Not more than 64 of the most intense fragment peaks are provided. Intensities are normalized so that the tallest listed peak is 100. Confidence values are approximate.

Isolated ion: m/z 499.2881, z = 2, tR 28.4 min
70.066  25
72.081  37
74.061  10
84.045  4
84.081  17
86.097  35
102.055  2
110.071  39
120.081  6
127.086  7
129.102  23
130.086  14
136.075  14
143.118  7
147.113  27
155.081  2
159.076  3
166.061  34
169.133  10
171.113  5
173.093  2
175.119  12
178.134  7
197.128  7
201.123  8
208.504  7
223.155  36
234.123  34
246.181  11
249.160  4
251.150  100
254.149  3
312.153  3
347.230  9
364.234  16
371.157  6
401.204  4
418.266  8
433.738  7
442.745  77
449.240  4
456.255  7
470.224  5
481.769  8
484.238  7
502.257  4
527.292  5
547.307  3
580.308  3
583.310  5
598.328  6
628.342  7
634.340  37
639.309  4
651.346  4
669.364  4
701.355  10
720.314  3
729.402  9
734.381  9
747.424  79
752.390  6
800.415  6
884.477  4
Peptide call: LHLSEATVK
Posterior probability: 95%
Modified residues: none
Chemical formula: C44H76N12O14
Calculated mass: 996.5604 Da
Precursor mass error: +1.3 ppm
Backbone bonds with an ion: 8 of 8
Observed mass: 996.562 Da
Matched peaks: immonium V at 72.08; immonium T at 74.06; immonium E-H2O at 84.05; immonium K-NH3 at 84.08; immonium L/I at 86.10; immonium E at 102.06; immonium H at 110.07; y1-H2O at 129.10; y1-NH3 at 130.09; y1 at 147.11; int AT-H2O at 155.08; int AT at 173.09; y4-NH3²⁺ at 201.12; a2 at 223.16; y2 at 246.18; b2 at 251.15; y3 at 347.23; b3 at 364.23; y4 at 418.27; y8-H2O²⁺ at 433.74; y8²⁺ at 442.75; y5 at 547.31; b5 at 580.31; y6 at 634.34; b6 at 651.35; b7-H2O at 734.38; y7 at 747.42; b7 at 752.39; y8 at 884.48
Probable co-eluting peptide: DLTAAAPPSR (2+, m/z 499.77): y1 at 175.12; b4 at 401.20; y4 at 456.26; y5 at 527.29; y6 at 598.33; y7 at 669.36

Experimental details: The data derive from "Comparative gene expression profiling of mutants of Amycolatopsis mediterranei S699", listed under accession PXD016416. Taxon: Amycolatopsis mediterranei S699. Proteome profiling compares wild type Amycolatopsis mediterranei S699 with the mutant DCO#34, which produces 24-desmethylrifamycin B, at 42 h and 96 h of growth to study how rifamycin and its analog are made. A strain that does not produce the analog serves as negative control. The sample: material: cells. Digested with trypsin. The measurements were made on Q Exactive.